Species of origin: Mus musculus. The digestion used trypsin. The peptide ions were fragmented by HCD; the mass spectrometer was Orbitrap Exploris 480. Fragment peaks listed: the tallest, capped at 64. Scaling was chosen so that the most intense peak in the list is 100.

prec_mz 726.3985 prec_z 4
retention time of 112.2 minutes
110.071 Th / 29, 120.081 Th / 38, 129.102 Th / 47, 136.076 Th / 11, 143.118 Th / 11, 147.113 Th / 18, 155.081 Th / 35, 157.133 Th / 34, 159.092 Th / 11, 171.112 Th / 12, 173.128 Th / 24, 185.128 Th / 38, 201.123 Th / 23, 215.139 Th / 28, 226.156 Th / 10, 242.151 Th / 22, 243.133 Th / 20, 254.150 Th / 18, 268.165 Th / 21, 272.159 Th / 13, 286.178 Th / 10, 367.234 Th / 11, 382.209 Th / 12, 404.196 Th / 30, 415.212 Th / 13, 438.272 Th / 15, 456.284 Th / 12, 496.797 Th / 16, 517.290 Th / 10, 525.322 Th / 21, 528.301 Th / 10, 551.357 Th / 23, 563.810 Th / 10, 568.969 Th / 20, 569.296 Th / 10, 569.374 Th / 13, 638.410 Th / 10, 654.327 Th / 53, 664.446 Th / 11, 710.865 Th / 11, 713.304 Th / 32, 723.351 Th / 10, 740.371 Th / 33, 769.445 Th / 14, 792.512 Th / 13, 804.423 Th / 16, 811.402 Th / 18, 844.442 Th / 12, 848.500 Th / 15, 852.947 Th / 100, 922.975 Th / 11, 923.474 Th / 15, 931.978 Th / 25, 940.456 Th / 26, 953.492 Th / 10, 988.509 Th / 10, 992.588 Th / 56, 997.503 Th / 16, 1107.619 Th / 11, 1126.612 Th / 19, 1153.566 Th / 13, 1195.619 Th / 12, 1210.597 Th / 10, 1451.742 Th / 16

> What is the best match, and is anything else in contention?
LATVALLQVMGTPGVSEQDPEKLHQLK (confident, 99%)

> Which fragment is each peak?
y15^2 (852.947), y8 (992.588), y1-H2O (129.102), b2 (185.128), internal PG (155.081), a2 (157.133), imm. H (110.071), y17^2 (931.978), internal TV-CO (173.128), b6-H2O (551.357), internal TV (201.123), internal LQ (242.151), b3-H2O (268.165), y4 (525.322), y15^3 (568.969), internal PGV (254.150), y1 (147.113), y14^2 (804.423), y18^2 (997.503), y8^2 (496.797), y12 (1451.742), y17-NH3^2 (923.474), b5-H2O (438.272), b6 (569.374), b8-H2O (792.512), internal ATV (272.159), y15-NH3^2 (844.442), b5 (456.284), internal VA (171.112), y9 (1107.619), b7-H2O (664.446), b4-H2O (367.234), y17-H2O^2 (922.975), internal VA-CO (143.118), b3 (286.178), y18-H2O^2 (988.509), y5 (638.410)
Probable co-eluting peptide: LEGEIKVPDVDISSPGINVEAPDIHMK (4+, m/z 726.38): b2 (243.133), y3 (415.212), y6 (740.371), b7 (769.445), y8 (940.456), y10 (1153.566), b11 (1195.619)